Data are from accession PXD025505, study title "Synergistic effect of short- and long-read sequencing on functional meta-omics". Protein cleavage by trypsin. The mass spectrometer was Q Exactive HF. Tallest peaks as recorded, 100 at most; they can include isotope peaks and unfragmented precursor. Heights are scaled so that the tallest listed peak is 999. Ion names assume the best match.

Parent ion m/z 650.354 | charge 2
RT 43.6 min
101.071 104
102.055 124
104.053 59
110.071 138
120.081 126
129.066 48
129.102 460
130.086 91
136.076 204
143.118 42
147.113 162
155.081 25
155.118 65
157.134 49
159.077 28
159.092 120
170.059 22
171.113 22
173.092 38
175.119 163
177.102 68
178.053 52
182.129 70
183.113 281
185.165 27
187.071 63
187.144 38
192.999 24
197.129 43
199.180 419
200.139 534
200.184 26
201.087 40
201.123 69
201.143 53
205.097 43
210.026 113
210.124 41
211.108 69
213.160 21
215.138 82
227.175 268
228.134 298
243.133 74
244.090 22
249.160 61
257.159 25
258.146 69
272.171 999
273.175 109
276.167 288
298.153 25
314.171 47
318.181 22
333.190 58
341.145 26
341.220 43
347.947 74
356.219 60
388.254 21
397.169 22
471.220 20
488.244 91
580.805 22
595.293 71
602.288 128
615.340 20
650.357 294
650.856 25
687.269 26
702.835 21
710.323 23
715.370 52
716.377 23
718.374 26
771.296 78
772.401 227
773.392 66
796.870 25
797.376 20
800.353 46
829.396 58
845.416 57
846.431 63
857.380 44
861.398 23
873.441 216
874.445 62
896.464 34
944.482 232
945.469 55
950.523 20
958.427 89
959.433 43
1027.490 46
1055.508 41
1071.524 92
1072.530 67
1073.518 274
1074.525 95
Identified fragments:
102.06 → imm. E
175.12 → y1
199.18 → a2
200.18 → a2 M+1
227.18 → b2
276.17 → y2
314.17 → int(LEA)
356.22 → b3
471.22 → y4-NH3
488.24 → y4
602.29 → y5
715.37 → y6
716.38 → y6 M+1
772.40 → y7
873.44 → y8
874.45 → y8 M+1
944.48 → y9
1055.51 → y10-H2O
1073.52 → y10
1074.53 → y10 M+1
Potential peptides:
- ILEATGINPDTR - very likely
Mods: none; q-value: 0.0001; Order not shown by the fragments: P9-D10